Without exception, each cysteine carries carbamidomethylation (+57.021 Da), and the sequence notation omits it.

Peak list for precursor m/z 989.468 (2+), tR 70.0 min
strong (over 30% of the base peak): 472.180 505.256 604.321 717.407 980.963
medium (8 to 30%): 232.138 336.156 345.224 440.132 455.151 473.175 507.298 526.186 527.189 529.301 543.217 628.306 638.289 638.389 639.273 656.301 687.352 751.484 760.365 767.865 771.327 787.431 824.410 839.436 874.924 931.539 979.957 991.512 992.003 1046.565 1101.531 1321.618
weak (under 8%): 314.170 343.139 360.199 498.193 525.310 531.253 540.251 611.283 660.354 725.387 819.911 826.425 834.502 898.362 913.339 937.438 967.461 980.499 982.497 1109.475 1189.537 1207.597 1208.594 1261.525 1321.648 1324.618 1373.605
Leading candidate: unknown

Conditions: Source species: Adineta vaga. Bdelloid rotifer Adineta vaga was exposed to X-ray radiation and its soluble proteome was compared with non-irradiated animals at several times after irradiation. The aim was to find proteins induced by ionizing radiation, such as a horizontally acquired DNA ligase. Sample details: material: whole animal soluble protein extract. Peptides were generated by digestion with trypsin. MS instrument: timsTOF Pro.